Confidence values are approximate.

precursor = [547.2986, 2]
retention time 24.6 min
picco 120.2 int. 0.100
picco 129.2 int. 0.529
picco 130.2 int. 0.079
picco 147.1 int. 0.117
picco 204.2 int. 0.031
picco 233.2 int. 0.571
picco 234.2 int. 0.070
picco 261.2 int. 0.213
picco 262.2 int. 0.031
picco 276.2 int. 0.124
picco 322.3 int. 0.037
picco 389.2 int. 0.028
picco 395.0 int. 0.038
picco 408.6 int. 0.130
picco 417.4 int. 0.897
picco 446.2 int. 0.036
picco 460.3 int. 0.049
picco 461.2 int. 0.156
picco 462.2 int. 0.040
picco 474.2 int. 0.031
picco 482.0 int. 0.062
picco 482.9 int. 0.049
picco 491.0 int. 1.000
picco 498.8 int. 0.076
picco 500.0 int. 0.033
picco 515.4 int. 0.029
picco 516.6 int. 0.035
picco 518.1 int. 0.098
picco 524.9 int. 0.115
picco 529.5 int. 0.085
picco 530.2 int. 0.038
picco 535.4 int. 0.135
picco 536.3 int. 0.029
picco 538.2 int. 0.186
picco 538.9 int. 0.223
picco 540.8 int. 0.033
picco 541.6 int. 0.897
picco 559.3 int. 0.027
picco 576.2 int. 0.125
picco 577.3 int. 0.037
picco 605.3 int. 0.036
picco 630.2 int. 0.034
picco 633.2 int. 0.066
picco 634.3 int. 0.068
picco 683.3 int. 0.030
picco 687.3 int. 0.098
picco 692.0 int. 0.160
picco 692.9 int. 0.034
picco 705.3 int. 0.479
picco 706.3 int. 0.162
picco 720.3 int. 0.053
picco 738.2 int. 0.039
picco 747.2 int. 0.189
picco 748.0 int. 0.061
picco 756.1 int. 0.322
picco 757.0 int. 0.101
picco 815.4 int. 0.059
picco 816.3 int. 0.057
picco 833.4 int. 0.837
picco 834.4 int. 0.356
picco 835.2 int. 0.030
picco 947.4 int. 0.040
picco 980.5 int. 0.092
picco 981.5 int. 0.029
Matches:
1. IFKEDK[+57.0215]EK (0.90)
Modifications: carbamidomethylation on K6
Chemical formula: C49H80N12O16
Monoisotopic mass: 1092.5815 Da
Precursor error: +1.0 ppm
Matched intensity: 65%
Bonds covered: 7 of 7
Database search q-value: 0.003
Measured neutral mass: 1092.583 Da
Matched peaks:
Imm-F	120.2
y(1)-H2O+	129.2
y(1)+	147.1
a(2)+	233.2
b(2)+	261.2
y(2)+	276.2
b(3)+	389.2
y(6)++	417.4
y(3)+	461.2
y(3)+ iso1	462.2
y(7)++	491.0
b(4)+	518.1
prec-H2O++	538.2
y(4)-NH3+	559.3
y(4)+	576.2
y(4)+ iso1	577.3
a(5)+	605.3
b(5)+	633.2
y(5)-H2O+	687.3
y(5)+	705.3
y(5)+ iso1	706.3
y(6)-H2O+	815.4
y(6)+	833.4
y(6)+ iso1	834.4
b(7)+	947.4
y(7)+	980.5
y(7)+ iso1	981.5

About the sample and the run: Protease for the digest: trypsin. Fragmentation technique: HCD. Fragment tolerance: 0.5 m/z.